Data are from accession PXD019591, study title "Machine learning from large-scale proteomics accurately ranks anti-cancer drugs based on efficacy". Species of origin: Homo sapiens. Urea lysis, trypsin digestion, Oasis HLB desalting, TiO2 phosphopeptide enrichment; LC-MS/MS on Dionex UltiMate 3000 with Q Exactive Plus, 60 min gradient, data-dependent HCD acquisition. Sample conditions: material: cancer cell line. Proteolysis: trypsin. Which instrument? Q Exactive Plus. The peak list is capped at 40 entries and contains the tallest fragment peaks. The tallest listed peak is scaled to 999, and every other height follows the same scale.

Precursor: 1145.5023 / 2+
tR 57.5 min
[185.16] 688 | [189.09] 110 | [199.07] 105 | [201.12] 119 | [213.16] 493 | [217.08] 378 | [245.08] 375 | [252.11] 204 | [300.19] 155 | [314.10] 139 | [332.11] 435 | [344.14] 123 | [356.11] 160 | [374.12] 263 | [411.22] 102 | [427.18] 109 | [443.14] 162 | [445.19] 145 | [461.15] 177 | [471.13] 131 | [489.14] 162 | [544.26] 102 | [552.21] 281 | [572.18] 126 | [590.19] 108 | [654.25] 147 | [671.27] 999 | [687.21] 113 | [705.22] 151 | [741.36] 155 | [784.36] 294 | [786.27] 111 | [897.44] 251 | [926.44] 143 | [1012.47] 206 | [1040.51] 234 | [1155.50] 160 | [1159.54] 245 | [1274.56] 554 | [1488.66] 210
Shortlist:
#1 VLSEDEEDVDFDIIHNANDT [99%]
Mods: none | Monoisotopic mass: 2288.9921 Da | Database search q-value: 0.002 | Protein: Filamin-B (FLNB, O75369) | Position in protein: 787-806
Identified fragments: a2 at 185.16, LS internal at 201.12, b2 at 213.16, y2-H2O at 217.08, ED internal at 245.08, HN internal at 252.11, b3 at 300.19, y3-NH3 at 332.11, EDV internal at 344.14, EDE-H2O internal at 356.11, EDE internal at 374.12, b4-H2O at 411.22, LSED internal at 445.19, SEDE internal at 461.15, DEED internal at 489.14, b5 at 544.26, y6-NH3 at 654.25, y6 at 671.27, y7 at 784.36, y8 at 897.44, y9 at 1012.47, y10 at 1159.54, y11 at 1274.56, y13 at 1488.66